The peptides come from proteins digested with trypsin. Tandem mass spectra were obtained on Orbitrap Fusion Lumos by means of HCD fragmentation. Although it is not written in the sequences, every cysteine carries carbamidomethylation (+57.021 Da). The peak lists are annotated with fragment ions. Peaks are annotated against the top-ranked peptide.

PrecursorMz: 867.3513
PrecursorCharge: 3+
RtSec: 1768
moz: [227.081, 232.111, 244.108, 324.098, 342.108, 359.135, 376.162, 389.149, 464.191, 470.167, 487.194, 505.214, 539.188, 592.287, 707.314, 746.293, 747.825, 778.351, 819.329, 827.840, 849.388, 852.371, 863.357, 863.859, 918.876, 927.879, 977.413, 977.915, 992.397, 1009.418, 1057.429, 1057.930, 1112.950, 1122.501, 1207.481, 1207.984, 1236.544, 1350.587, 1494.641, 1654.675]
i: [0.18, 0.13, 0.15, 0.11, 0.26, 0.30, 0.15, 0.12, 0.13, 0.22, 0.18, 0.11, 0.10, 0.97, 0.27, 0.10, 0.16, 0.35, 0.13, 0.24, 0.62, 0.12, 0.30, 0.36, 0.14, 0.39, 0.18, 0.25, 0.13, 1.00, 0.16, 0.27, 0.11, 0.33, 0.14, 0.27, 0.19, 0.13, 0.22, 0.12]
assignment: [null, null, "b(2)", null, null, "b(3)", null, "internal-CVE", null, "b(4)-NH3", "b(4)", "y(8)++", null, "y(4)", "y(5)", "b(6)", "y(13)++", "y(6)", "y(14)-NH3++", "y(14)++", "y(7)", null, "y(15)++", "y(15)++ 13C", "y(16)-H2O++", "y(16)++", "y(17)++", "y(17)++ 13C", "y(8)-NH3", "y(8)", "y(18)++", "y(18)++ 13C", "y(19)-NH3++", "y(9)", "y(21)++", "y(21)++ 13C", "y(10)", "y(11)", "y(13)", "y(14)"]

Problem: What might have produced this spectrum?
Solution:
1) WGDQCVEACGSNNLCAADCREK: 0.99